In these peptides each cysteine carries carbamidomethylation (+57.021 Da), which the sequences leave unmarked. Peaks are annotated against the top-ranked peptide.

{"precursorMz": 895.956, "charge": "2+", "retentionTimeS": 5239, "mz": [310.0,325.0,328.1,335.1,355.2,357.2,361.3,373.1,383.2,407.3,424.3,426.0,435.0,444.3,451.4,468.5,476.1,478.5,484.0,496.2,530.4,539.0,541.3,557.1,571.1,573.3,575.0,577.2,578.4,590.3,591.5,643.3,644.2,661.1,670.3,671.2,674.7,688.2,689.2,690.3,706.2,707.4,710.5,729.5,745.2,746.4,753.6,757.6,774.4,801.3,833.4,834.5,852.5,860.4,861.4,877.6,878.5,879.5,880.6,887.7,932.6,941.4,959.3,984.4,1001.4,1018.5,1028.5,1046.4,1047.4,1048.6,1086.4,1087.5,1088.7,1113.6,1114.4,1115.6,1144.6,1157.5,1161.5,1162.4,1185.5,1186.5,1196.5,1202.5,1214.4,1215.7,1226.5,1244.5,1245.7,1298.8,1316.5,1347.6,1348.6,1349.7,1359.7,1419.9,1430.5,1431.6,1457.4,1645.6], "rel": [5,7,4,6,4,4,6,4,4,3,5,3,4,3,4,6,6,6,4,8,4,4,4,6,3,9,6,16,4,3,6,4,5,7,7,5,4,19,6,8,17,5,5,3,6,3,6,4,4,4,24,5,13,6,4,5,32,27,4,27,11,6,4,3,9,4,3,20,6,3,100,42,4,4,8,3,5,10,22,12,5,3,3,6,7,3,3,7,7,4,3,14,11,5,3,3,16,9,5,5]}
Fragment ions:
355.2 b4-H2O
361.3 y3
373.1 b4
426.0 b5-H2O
444.3 b5
476.1 y4
577.2 y5
578.4 y5 isotope
690.3 y6
745.2 b7
746.4 b7 isotope
801.3 y7-NH3
887.7 precursor-NH3^2
932.6 y8
1028.5 y9-H2O
1046.4 y9
1047.4 y9 isotope
1161.5 y10
1162.4 y10 isotope
1196.5 b11-H2O
1214.4 b11
1347.6 y11
1348.6 y11 isotope
1430.5 b13
1431.6 b13 isotope
Putative peptide: VGESAWDNNKITDTLK
How sure: 99%
Calculated mass: 1789.8846 Da
Share of listed intensity explained: 28%
Cleavages seen: 9 of 15
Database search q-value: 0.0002
Taxon: Escherichia coli
Order taken from the database: V1-S4, N9-K10, T14-K16

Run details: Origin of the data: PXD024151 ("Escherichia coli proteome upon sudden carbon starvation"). Biological source: Escherichia coli. Sample details: material: cells. Protease for the digest: trypsin. These are CID spectra acquired on LTQ Orbitrap Elite. Fragment tolerance: 0.5 m/z.